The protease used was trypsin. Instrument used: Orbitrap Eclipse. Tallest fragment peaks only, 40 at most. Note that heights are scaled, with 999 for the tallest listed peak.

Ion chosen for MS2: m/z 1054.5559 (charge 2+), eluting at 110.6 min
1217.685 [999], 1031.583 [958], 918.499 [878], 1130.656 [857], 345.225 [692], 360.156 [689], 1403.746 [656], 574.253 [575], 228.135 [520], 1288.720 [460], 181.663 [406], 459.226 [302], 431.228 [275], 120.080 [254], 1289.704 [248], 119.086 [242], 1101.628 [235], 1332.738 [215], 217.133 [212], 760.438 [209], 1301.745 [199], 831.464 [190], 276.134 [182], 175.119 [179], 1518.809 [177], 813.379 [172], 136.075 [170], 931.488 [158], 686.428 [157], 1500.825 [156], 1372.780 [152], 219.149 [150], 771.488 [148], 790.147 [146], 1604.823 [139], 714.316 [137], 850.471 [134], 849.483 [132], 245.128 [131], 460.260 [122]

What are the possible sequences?
FVPFDVDASVLSATATAIQR 99%

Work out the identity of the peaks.
1217.685 y12; 1031.583 y10; 918.499 y9; 1130.656 y11; 360.156 int(PFD); 1403.746 y14; 574.253 int(PFDVD); 1288.720 y13; 459.226 int(VPFD); 120.080 F immonium; 217.133 int(PF-28); 760.438 y7; 831.464 y8; 175.119 y1; 931.488 y18^2; 219.149 a2; 245.128 int(PF)

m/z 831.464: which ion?
Identity of m/z 831.464: y8 - the last 8 residues (ATATAIQR), charge 1+.

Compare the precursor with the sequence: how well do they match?
Theoretical m/z = 1054.5548, thus error = +1.1 ppm.

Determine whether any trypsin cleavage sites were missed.
No.

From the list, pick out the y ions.
y1, y7, y8, y9, y10, y11, y12, y13, y14 and y18.